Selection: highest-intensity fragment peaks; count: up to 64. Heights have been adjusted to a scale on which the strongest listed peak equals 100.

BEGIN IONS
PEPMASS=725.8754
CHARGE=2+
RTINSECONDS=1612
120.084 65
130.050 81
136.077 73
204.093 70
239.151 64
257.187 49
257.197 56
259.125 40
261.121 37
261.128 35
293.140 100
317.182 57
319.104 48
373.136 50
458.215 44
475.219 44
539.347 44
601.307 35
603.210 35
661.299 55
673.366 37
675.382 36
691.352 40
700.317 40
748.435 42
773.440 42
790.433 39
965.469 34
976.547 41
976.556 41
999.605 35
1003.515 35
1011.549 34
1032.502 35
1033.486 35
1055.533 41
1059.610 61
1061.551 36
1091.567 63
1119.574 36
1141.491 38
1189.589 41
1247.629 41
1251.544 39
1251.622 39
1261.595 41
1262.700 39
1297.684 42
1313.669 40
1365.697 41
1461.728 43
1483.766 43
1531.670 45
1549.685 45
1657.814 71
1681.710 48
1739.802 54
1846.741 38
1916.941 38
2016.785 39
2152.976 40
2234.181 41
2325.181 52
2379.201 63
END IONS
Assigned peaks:
  204.09 y2
  261.12 y3
  475.22 y5
  661.30 y6
  691.35 b6
  790.43 b7
  976.55 b8
  1091.57 b9
  1247.63 b11
  130.05 y1-NH3
  673.37 b6-H2O
  773.44 b7-NH3
  120.08 F immonium
Putative peptide: KNISFTVWDVGGQ (very high)
Formula: C66H99N17O20 | Theoretical neutral mass: 1449.7252 Da | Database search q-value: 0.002 | Precursor neutral mass: 1449.736 Da | Residues the ladder does not order: K1-T6, G12-Q13

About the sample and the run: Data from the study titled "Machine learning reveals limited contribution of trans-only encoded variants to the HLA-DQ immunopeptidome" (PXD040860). The biological material was derived from Homo sapiens. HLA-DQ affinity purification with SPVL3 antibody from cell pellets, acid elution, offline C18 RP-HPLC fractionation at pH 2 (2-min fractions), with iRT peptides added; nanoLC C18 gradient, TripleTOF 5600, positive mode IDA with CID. Sample conditions: run type: fraction series; strain: IHW09060; material: HLA-homozygous B lymphoblastoid cells; medium: RPMI with 15% fetal bovine serum and sodium pyruvate; extract: HLA-DQ-bound peptides (SPVL3 antibody affinity eluate); fraction: RP-HPLC fraction 23. The analysis was done without digesting the sample with a protease. Instrument used: TripleTOF 5600.